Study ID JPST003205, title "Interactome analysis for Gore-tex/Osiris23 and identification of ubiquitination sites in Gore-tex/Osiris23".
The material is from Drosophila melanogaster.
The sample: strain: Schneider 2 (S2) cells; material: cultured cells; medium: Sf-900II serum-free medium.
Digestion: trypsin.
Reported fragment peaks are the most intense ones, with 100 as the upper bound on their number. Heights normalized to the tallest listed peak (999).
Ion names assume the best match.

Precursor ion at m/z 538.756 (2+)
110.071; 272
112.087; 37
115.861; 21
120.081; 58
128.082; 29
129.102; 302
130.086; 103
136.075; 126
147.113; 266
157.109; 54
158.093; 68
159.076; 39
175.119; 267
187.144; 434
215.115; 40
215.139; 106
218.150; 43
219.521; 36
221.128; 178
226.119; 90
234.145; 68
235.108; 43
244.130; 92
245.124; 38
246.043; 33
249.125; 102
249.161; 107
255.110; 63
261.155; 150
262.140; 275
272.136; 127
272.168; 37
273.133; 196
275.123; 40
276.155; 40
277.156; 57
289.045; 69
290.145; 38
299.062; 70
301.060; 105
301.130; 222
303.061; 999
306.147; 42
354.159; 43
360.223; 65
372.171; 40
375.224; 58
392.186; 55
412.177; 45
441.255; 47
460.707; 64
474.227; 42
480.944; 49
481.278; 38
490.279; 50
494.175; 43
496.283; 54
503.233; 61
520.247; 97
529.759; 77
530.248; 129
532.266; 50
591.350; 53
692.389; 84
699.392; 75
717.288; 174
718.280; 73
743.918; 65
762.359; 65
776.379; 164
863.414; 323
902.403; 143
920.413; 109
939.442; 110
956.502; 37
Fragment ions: 110.071 = Imm-H | 129.102 = y1-H2O | 130.086 = y1-NH3 | 136.075 = Imm-Y | 147.113 = y1 | 244.130 = y2-NH3 | 261.155 = y2 | 273.133 = a2 | 301.130 = b2 | 354.159 = b3-H2O | 360.223 = y3 | 372.171 = b3 | 530.248 = parent-NH3(2+) | 717.288 = b6 | 776.379 = y7 | 939.442 = y8
Candidate peptides:
1. HYAETDVNK (99%)
Mods: none
Elemental formula: C46H69N13O17
Monoisotopic mass: 1075.4934 Da
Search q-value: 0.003
Protein: Precocious dissociation of sisters 5, isoform A (pds5, A1Z8S6)
Neutral mass: 1075.497 Da
Order not fixed by the main ion series: E4-D6